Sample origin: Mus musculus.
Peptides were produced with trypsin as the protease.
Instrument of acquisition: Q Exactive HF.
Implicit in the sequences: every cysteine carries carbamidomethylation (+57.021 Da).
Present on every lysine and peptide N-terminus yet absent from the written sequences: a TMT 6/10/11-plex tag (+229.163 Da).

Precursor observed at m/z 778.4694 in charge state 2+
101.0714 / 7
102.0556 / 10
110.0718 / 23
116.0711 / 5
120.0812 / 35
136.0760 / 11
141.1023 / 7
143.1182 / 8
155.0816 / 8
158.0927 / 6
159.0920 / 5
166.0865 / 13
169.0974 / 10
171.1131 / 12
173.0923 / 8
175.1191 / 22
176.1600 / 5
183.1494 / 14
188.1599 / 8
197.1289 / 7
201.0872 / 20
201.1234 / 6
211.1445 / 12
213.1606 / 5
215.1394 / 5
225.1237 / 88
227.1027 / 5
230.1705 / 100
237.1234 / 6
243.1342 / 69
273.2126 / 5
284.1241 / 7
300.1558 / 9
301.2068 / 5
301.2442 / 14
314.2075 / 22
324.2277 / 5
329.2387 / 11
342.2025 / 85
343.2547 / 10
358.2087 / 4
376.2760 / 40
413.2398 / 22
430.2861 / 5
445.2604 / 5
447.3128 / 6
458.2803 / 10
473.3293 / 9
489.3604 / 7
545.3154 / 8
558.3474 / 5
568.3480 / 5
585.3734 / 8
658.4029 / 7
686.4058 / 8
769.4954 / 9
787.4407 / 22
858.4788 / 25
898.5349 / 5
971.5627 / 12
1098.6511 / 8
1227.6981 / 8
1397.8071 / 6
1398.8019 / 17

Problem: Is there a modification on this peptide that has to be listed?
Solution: No.

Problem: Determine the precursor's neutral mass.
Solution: Neutral mass: 1554.924 Da; formula: (m/z − 1.00728) × 2.

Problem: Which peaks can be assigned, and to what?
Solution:
102.0556 E immonium
158.0927 y1-NH3
175.1191 y1
230.1705 tag ion
301.2442 a1
329.2387 b1
358.2087 y3-NH3
430.2861 a2
458.2803 b2
545.3154 b3
568.3480 y5-NH3
585.3734 y5
658.4029 b4
769.4954 y7
787.4407 b5
858.4788 b6
898.5349 y8
971.5627 b7
1098.6511 y10
1227.6981 y11

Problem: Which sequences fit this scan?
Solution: VESLEALPILSR
Estimated probability: 99%

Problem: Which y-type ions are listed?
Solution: y1, y5, y7, y8, y10 and y11.